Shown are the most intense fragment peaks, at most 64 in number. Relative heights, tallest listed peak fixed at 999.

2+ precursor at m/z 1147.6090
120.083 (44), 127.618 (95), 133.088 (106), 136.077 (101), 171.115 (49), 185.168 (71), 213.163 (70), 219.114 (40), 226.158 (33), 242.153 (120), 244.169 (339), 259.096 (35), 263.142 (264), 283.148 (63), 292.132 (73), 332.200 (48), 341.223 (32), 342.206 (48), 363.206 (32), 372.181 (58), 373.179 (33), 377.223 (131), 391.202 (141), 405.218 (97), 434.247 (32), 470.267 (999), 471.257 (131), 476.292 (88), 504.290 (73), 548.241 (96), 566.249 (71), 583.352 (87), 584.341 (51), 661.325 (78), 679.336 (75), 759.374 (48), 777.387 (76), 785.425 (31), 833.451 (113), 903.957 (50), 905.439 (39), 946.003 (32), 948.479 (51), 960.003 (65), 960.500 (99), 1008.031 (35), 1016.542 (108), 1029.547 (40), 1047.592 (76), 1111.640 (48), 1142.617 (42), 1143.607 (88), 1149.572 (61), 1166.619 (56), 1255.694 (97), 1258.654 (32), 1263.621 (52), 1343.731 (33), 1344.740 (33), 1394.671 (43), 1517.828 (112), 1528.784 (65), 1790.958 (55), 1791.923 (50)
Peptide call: IGAYVGTDPTADSLHLGHLIPF
Estimated probability: 90%
Next best: none
Mods: none
Theoretical neutral mass: 2293.1743 Da
Error: +12.7 ppm
Cleavages seen: 7 of 21
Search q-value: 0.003
Fragment ions:
120.083 44 immonium F
127.618 95 ?
133.088 106 ?
136.077 101 immonium Y
171.115 49 b2
185.168 71 ?
213.163 70 ?
219.114 40 ?
226.158 33 ?
242.153 120 b3
244.169 339 ?
259.096 35 ?
263.142 264 y2
283.148 63 ?
292.132 73 GAY internal
332.200 48 ?
341.223 32 ?
342.206 48 ?
363.206 32 ?
372.181 58 ?
373.179 33 VGTD internal
377.223 131 a4
391.202 141 GAYV internal
405.218 97 b4
434.247 32 ?
470.267 999 ?
471.257 131 ?
476.292 88 a5
504.290 73 b5
548.241 96 ?
566.249 71 ?
583.352 87 ?
584.341 51 ?
661.325 78 ?
679.336 75 ?
759.374 48 b8-H2O
777.387 76 b8
785.425 31 ?
833.451 113 ?
903.957 50 ?
905.439 39 ?
946.003 32 ?
948.479 51 ?
960.003 65 b19++
960.500 99 b19++ 13C
1008.031 35 ?
1016.542 108 b20++
1029.547 40 ?
1047.592 76 ?
1111.640 48 ?
1142.617 42 ?
1143.607 88 ?
1149.572 61 ?
1166.619 56 ?
1255.694 97 ?
1258.654 32 ?
1263.621 52 ?
1343.731 33 ?
1344.740 33 ?
1394.671 43 ?
1517.828 112 y14
1528.784 65 ?
1790.958 55 ?
1791.923 50 ?

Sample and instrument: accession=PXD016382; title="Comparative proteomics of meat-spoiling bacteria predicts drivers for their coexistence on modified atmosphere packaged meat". Experimental condition: material: bacterial cells; medium: meat simulation medium; time: exponential growth phase. Proteins were cut into peptides with trypsin. Setup: Q Exactive HF-X, HCD.